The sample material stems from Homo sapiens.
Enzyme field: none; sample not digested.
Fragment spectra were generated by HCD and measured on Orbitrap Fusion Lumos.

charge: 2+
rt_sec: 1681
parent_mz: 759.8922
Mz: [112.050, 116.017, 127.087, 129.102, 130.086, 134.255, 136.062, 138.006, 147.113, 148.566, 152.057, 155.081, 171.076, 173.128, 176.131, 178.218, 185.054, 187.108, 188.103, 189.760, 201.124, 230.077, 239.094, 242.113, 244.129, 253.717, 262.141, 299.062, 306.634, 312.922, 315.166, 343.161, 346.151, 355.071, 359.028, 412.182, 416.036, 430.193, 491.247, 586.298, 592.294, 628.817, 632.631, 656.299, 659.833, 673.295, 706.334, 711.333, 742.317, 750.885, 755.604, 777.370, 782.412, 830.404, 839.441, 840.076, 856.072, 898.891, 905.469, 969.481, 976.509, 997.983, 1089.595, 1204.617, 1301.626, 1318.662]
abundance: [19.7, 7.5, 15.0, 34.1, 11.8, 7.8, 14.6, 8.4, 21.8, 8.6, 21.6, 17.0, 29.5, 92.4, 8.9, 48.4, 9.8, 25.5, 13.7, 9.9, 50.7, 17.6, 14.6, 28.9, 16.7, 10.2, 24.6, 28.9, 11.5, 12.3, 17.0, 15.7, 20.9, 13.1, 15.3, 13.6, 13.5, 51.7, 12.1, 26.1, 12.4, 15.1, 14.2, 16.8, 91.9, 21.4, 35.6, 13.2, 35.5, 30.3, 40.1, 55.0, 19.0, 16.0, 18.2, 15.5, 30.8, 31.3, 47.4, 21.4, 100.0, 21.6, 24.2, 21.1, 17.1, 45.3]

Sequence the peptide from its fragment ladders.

The precursor has m/z 759.8922 and charge 2+, which gives a neutral mass of 1517.770 Da.

In the y series, reading runs from the C-terminus and begins at water plus a proton (19.018):
y1 147.113: +128.095 = K
y2 262.141: +115.028 = D
y 592.294: +330.153 = a gap (residues unknown)
y 706.334: +114.040 = N
y 777.370: +71.036 = A
y 905.469: +128.099 = K
y 976.509: +71.040 = A
y 1089.595: +113.086 = L/I
y 1204.617: +115.022 = D
y 1318.662: +114.045 = N
Step from the final y ion to the whole peptide (MH+): 200.12 = possibly L/I + S, or T + V (order not shown)

b ions in order from the N-terminus, measured from a proton (1.007):
b2 201.124: +200.117 = possibly L/I + S, or T + V (order not shown)
b3 315.166: +114.042 = N
b4 430.193: +115.027 = D

These steps get as far as {200.117}NDLAKAN{330.153}DK, leaving the gaps open. Read L as L or I.

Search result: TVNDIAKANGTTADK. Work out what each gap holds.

200.117 Da is TV, whose residues add up to 200.116.
330.153 Da is GTTA, whose residues add up to 330.154.
Whole peptide: calculated 1517.769 Da, measured 1517.770.

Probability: 99%
Peak labels:
ion	m/z
y1-H2O	129.102
y1-NH3	130.086
y1	147.113
a2	173.128
b2	201.124
int. ND	230.077
y2-H2O	244.129
y2	262.141
b3	315.166
int. NDI	343.161
b4-H2O	412.182
b4	430.193
y6	592.294
y13^2	659.833
y7	706.334
parent-H2O^2	750.885
y8	777.370
y9	905.469
y10	976.509
y11	1089.595
y12	1204.617
y13-NH3	1301.626
y13	1318.662